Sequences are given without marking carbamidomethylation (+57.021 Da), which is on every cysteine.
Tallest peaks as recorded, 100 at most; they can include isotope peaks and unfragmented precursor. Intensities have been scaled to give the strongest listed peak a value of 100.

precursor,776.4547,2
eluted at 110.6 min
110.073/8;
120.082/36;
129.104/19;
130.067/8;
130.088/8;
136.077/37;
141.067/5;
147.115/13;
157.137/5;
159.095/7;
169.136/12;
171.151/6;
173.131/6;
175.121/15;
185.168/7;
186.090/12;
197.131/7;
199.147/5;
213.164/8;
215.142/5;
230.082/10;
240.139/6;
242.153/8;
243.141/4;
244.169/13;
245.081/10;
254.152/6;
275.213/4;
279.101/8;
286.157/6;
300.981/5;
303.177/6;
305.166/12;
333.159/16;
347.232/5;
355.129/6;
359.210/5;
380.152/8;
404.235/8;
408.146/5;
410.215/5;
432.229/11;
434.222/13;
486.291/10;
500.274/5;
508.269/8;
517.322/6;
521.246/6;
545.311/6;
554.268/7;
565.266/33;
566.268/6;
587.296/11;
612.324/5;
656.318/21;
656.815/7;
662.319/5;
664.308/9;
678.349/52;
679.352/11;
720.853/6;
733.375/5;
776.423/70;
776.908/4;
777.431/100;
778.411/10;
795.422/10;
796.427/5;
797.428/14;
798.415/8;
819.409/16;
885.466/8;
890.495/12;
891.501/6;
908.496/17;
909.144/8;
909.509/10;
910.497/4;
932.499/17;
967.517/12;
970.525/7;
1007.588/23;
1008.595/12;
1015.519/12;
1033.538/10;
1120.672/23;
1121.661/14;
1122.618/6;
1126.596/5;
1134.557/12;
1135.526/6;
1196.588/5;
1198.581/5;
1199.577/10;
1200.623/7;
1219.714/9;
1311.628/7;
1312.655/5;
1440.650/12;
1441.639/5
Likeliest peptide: GGAFVLVLYDEIKK (low, 50%); or GGAFVLVLYDELKK (low, 50%)
Mass alone cannot separate the I and L versions.
Neutral mass: 1550.895 Da
Peak identities for the first candidate: 147.115 -> y1, 275.213 -> y2, 795.422 -> y6, 908.496 -> y7, 1007.588 -> y8, 1120.672 -> y9, 1219.714 -> y10, 186.090 -> b3, 333.159 -> b4, 432.229 -> b5, 545.311 -> b6, 129.104 -> y1-H2O, 130.088 -> y1-NH3, 778.411 -> y6-NH3, 890.495 -> y7-H2O, 305.166 -> a4, 404.235 -> a5, 517.322 -> a6, 408.146 -> YDE internal, 120.082 -> imm F, 136.077 -> imm Y, 796.427 -> y6 13C, 891.501 -> y7-H2O 13C, 1008.595 -> y8 13C

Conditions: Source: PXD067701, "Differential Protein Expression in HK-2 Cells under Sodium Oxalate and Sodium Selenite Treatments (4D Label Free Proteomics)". organism=Homo sapiens. Recorded for this sample: strain: HK-2; material: cells; treatment: sodium oxalate. The digesting enzyme was trypsin. Instrument used: Q Exactive. Fragmentation used: HCD.